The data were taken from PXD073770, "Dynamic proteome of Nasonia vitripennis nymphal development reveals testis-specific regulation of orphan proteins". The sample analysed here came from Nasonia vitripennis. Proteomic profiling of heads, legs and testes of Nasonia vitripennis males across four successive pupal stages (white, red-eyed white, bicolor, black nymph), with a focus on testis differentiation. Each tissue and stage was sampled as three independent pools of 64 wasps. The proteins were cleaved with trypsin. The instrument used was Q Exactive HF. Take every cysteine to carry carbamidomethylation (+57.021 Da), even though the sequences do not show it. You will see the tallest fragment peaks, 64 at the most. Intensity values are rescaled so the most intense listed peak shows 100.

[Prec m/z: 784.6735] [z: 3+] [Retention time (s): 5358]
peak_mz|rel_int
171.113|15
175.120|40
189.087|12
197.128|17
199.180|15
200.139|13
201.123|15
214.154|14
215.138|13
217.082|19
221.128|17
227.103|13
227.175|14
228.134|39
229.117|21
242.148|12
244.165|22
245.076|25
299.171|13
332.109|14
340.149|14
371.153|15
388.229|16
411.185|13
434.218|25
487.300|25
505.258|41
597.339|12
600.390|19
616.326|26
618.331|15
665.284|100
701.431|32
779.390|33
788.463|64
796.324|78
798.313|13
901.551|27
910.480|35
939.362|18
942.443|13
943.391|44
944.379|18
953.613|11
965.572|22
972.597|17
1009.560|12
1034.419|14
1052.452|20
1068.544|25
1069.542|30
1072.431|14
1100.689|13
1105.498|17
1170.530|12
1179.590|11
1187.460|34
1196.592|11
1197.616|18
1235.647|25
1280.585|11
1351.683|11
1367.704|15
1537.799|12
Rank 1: TFGPEYDELLDEFMCACVR [0.99]
Modifications: only the fixed ones
Calculated mass: 2350.9908 Da
Precursor mass error: +3.3 ppm
Matched intensity: 30%
Cleavages seen: 10 of 18
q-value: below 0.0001
Residues the ladder does not order: T1-E8, C17-V18
Peaks accounted for:
y1: 175.120
y3: 434.218
y4: 505.258
y5: 665.284
y6: 796.324
y7: 943.391
y8: 1072.431
y9: 1187.460
b8: 939.362
b9: 1052.452
a2: 221.128